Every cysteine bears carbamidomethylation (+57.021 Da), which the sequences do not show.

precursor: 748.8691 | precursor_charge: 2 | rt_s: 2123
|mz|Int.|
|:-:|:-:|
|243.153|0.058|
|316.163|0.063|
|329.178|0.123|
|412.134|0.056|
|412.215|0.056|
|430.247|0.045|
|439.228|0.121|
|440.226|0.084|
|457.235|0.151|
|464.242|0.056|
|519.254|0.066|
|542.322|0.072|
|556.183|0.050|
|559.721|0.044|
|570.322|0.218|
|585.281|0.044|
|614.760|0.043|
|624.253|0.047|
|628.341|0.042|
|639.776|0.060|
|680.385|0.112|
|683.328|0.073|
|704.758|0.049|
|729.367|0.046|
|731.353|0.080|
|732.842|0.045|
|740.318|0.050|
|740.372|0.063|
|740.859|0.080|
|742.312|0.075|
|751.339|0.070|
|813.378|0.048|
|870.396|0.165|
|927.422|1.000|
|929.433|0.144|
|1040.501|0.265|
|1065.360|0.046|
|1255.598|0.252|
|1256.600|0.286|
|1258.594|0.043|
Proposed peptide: IQSQIGGEFQSFR (0.99)
Modifications: none
Molecular formula: C66H101N19O21
Monoisotopic mass: 1495.7419 Da
Intensity explained: 63%
Cleavages seen: 6 of 12
Interpreted peaks: 813.38 = y(6); 870.40 = y(7) +G; 927.42 = y(8) +G; 1040.50 = y(9) +I; 1255.60 = y(11) +SQ; 329.18 = b(3) +IQS; 457.24 = b(4) +Q; 570.32 = b(5) +I; 519.25 = y(4)-H2O; 683.33 = y(12)-H2O++; 439.23 = b(4)-H2O; 542.32 = a(5); 1256.60 = y(11) 13C

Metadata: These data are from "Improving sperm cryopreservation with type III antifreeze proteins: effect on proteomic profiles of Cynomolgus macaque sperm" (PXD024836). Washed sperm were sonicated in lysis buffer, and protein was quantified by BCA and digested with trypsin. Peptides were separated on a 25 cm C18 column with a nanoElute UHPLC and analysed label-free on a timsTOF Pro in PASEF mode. Recorded for this sample: organism: Macaca fascicularis; material: sperm. Protease for the digest: trypsin. Instrument: timsTOF Pro.